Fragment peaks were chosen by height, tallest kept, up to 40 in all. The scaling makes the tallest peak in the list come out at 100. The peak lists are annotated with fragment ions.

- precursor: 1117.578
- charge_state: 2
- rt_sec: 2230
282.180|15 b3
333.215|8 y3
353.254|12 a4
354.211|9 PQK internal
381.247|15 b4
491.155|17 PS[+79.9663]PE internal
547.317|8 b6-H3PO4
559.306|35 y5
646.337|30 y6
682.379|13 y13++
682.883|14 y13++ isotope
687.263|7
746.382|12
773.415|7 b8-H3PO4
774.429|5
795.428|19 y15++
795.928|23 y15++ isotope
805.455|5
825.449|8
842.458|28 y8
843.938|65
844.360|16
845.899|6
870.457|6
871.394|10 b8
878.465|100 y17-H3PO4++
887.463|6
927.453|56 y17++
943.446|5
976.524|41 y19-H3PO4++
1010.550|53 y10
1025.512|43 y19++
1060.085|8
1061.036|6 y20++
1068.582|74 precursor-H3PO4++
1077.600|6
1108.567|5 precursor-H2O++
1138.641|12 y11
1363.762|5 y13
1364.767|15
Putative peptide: LAPVPS[+79.9663]PEPQKPAPVSPESVK [confident]
Mods: phosphorylation on S6 | Chemical formula: C98H161N24O33P | Bond coverage: 12 of 20 | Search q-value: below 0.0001 | From protein: Chromosome alignment-maintaining phosphoprotein 1 (CHAMP1, Q96JM3) | Protein positions: 199-219 | Taxon: Homo sapiens

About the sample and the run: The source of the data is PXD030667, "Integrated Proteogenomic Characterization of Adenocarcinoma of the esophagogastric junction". The sample originates from Homo sapiens. Cleavage enzyme: trypsin. Instrument | autoflex.